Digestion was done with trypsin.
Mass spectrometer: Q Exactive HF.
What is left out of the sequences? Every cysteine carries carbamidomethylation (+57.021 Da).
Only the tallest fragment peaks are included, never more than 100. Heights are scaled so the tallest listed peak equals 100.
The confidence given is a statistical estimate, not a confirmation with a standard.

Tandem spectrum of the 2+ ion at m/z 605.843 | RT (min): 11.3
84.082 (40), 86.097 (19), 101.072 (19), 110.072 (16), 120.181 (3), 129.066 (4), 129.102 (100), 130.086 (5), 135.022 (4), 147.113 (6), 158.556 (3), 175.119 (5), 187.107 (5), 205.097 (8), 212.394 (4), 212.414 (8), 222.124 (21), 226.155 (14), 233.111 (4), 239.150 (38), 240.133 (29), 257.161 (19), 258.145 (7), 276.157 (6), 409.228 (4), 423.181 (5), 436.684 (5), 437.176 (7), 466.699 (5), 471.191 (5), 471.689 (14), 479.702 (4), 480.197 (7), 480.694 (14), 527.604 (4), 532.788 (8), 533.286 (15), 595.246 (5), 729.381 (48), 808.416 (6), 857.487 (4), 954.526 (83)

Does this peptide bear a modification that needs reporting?
No modification to report.

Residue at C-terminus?
K = lysine.

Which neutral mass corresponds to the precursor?
1209.671 Da, i.e. (m/z − 1.00728) × 2.

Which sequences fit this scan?
  KQPKPQVEEK	very high

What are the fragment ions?
129.10 y1-H2O; 954.53 y8; 729.38 y6; 84.08 immonium K-NH3; 239.15 b2-H2O; 240.13 b2-NH3; 257.16 b2; 101.07 immonium Q; 533.29 y9-NH3++; 226.16 PK internal; 532.79 b9++; 258.15 y2-H2O; 147.11 y1; 276.16 y2; 130.09 y1-NH3; 857.49 y7

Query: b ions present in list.
b2 and b9.

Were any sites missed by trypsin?
1, after K1.

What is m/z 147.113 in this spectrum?
It is y1 at m/z 147.113: the last residue (K), charge 1+.

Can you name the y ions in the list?
y1, y2, y6, y7 and y8.